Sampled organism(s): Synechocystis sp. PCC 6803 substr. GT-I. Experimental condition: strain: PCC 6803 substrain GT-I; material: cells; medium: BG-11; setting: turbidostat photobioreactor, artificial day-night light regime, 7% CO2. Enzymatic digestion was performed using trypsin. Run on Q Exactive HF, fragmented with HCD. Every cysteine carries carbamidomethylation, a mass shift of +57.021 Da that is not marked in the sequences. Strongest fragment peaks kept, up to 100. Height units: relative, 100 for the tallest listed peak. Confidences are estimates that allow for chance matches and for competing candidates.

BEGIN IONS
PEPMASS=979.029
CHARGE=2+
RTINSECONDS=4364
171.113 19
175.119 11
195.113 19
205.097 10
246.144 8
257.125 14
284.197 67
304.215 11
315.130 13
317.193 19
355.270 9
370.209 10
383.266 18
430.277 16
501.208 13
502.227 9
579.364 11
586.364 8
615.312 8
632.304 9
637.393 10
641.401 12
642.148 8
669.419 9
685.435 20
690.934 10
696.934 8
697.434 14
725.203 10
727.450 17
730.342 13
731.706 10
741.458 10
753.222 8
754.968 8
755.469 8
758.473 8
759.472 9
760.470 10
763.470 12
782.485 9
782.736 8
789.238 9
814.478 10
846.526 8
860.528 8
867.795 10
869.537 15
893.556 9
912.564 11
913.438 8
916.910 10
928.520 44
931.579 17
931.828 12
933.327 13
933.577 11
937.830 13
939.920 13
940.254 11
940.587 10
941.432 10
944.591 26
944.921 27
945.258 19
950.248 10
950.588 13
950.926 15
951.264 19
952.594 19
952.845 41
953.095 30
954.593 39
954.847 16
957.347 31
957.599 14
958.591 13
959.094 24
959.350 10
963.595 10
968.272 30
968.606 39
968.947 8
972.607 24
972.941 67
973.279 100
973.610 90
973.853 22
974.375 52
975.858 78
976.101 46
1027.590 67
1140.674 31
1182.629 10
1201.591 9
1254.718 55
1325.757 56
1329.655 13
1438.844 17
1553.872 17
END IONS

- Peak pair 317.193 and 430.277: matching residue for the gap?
  A difference of 113.084 is observed; it matches leucine or isoleucine (L/I), residue mass 113.084.

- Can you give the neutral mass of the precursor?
  From (m/z − 1.00728) × 2 we get 1956.043 Da.

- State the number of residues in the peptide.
  The peptide has 20 residues.

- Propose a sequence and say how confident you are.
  {"GFAGADLANLVNEAALLAAR": "confident"}

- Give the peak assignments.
  175.119	y1
205.097	b2
315.130	int NEA
317.193	y3
430.277	y4
501.208	b6-H2O
632.304	b7
685.435	y7
814.478	y8
913.438	b10-NH3
928.520	y9
1027.590	y10
1140.674	y11
1254.718	y12
1325.757	y13
1438.844	y14
1553.872	y15

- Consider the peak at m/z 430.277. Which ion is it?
  What appears at m/z 430.277 is y4, namely the last 4 residues (LAAR), charge 1+.

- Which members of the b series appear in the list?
  b2 and b7.